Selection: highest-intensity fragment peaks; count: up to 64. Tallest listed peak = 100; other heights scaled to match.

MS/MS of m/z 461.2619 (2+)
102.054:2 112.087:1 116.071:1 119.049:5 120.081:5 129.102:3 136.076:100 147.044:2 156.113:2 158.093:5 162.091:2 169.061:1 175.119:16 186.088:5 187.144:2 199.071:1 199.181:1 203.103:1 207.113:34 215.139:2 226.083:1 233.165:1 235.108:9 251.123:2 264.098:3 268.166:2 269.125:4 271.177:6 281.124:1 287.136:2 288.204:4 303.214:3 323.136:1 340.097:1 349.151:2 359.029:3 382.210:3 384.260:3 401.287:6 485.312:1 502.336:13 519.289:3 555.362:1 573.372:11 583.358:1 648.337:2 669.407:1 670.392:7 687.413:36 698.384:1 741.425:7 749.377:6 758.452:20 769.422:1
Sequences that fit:
* YANATLLR	0.99
Calculated monoisotopic mass: 920.5080 Da
Precursor error: +1.4 ppm
Bond coverage: 7 of 7
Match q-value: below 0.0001
Protein match: Class II fructose-1,6-bisphosphate aldolase (fba, A0A0B7GVL6)
Order taken from the database: none
Peak annotations:
mz,ion
136.08,immonium Y
687.41,y6+
207.11,a2+
758.45,y7+
175.12,y1+
502.34,y4+
573.37,y5+
235.11,b2+
670.39,y6-NH3+
741.43,y7-NH3+
401.29,y3+
271.18,y2-NH3+
186.09,internal AN
158.09,y1-NH3+
269.13,internal NAT-H2O
288.20,y2+
384.26,y3-NH3+
215.14,internal TL
187.14,internal TL-CO
287.14,internal NAT
349.15,b3+
112.09,immonium R-NH3
485.31,y4-NH3+
555.36,y5-H2O+
669.41,y6-H2O+

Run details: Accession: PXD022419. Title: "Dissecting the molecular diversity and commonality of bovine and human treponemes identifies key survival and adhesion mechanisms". Recorded for this sample: material: cell pellet. Enzyme used for proteolysis: trypsin. Mass spectrometer used: Q Exactive.